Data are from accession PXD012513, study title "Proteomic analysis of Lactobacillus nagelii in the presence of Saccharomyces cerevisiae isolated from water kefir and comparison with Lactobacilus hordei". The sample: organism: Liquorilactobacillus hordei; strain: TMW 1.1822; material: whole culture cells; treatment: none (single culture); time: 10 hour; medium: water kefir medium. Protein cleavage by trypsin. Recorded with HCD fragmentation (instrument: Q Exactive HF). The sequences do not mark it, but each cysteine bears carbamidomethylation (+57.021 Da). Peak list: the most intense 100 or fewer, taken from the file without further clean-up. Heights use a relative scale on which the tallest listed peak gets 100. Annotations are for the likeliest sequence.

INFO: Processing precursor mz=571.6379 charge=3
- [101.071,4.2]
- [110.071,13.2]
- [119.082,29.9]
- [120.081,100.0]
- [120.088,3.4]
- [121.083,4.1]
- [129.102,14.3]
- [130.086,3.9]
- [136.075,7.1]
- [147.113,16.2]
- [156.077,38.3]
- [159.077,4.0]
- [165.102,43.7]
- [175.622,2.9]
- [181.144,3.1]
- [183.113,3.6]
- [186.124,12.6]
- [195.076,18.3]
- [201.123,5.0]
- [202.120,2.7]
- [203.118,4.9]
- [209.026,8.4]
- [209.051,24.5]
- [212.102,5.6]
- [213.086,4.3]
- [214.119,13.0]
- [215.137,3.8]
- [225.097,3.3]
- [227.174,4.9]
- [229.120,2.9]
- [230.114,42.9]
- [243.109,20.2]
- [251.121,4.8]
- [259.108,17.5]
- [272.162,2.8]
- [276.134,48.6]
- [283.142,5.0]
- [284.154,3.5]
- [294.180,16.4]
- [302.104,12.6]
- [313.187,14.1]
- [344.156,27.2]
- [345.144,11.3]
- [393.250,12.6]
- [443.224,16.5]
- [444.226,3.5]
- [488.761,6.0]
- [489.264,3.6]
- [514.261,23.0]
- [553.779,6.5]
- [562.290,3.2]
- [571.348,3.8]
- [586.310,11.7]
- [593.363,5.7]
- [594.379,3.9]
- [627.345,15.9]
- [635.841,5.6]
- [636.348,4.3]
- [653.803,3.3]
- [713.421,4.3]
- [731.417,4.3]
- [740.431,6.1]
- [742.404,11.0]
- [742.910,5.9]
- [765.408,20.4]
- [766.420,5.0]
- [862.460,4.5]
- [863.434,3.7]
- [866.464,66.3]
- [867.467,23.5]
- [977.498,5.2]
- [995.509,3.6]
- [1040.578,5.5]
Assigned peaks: {"156.077": "y1", "243.109": "y2", "514.261": "y5", "627.345": "y6", "740.431": "y7", "1040.578": "y10", "586.310": "y11++", "742.404": "y14++", "230.114": "b2", "344.156": "b3", "443.224": "b4", "635.841": "b12++", "225.097": "y2-H2O", "212.102": "b2-H2O", "213.086": "b2-NH3", "202.120": "a2", "272.162": "internal AVT", "313.187": "internal NVV", "444.226": "internal NVVM", "101.071": "imm Q", "110.071": "imm H", "636.348": "b12++ 13C", "742.910": "y14++ 13C"}
Interpretation: TQNVVMGDKLIAVTSH (99%)
Modified residues: none; Calculated monoisotopic mass: 1711.8927 Da; Precursor error: -0.5 ppm; Backbone bonds with an ion: 11 of 15; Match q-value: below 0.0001; From protein: protein-N(pi)-phosphohistidine--sucrose phosphotransferase (BSQ49_00775, A0A3Q8CWW0); Location: 638-653; Organism: Liquorilactobacillus hordei; Measured neutral mass: 1711.892 Da